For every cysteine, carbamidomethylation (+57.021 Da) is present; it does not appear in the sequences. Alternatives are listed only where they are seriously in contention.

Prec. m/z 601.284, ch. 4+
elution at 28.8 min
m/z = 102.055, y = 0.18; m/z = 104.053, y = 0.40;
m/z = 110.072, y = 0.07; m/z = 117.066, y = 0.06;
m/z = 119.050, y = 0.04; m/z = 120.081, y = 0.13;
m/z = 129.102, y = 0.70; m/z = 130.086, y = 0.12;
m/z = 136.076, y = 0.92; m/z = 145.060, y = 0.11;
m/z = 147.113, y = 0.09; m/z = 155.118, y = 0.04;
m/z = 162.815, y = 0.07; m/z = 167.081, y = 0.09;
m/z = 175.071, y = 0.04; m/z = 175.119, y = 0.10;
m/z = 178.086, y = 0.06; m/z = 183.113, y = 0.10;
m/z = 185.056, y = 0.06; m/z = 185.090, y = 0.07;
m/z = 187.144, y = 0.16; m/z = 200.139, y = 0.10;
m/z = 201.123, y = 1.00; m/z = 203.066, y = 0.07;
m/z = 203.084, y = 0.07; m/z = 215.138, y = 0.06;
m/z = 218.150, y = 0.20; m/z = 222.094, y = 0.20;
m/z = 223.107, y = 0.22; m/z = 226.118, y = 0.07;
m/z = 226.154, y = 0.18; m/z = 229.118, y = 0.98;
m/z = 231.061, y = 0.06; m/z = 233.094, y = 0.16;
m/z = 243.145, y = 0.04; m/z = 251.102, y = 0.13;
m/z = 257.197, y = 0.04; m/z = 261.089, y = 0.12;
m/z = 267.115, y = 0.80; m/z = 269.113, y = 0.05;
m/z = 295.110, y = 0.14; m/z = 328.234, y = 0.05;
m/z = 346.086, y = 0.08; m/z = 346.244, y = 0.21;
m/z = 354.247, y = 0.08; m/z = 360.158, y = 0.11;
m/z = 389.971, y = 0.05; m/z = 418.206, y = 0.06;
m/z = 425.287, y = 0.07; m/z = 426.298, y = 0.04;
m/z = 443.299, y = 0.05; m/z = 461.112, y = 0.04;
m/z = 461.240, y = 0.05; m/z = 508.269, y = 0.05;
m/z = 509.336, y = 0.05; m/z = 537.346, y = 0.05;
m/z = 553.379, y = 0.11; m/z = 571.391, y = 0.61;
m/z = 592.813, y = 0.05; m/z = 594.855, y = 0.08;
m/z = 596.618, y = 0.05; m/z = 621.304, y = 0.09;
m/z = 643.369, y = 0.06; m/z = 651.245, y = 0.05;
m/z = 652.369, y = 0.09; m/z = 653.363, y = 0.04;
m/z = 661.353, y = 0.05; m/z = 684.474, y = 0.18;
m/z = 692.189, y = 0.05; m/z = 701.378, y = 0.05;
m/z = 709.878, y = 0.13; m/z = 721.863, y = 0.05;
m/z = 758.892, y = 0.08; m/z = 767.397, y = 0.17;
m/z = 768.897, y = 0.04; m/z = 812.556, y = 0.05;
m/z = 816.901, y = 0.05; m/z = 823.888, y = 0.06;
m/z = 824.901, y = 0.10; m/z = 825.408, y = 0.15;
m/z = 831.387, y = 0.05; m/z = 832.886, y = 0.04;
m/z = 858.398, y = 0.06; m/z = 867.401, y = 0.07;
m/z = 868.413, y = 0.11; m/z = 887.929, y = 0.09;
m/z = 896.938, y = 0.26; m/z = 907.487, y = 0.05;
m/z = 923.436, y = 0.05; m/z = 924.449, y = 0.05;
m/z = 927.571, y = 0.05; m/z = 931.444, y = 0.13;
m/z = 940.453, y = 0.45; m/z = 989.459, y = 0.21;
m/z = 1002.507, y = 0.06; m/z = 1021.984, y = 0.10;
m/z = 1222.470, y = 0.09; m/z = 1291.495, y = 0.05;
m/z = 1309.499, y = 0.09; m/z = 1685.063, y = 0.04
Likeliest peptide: VEMYSGSDDDDDFNKLPKKAK (high, 99%)
Modifications: none | Chemical formula: C103H160N26O38S | Explained intensity: 73% | Bond coverage: 14 of 20 | Source protein: Eukaryotic translation initiation factor 5B (EIF5B, O60841) | Protein positions: 131-151 | Taxon: Homo sapiens | Stretches of unproven order: V1-E2, G6-D8, F13-K15, P17-K18
Fragment matches:
y1: 147.113
y2: 218.150
y3: 346.244
y5: 571.391
y6: 684.474
y9++: 537.346
y10++: 594.855
y11++: 652.369
y12++: 709.878
y13++: 767.397
y16++: 896.938
y17++: 940.453
y18++: 1021.984
b2: 229.118
b3: 360.158
y1-H2O: 129.102
y1-NH3: 130.086
y2-H2O: 200.139
y3-H2O: 328.234
y11-H2O++: 643.369
y16-H2O++: 887.929
y17-H2O++: 931.444
a2: 201.123
int(SG-CO): 117.066
int(SG): 145.060
int(SD-CO): 175.071
int(SD-H2O): 185.056
int(SD): 203.066
int(YS-CO): 223.107
int(PK): 226.154
int(DD): 231.061
int(EM-CO): 233.094
int(NK): 243.145
int(YS): 251.102
int(KK): 257.197
int(EM): 261.089
int(MY-CO): 267.115
int(MY): 295.110
int(DDD): 346.086
int(PKK): 354.247
int(PKKA): 425.287
int(DDDD): 461.112
imm. E: 102.055
imm. M: 104.053
imm. F: 120.081
imm. Y: 136.076

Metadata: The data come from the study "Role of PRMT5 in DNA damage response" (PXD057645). organism=Homo sapiens. The protease used was trypsin. The spectra come from Orbitrap Exploris 240, and fragmentation was by HCD.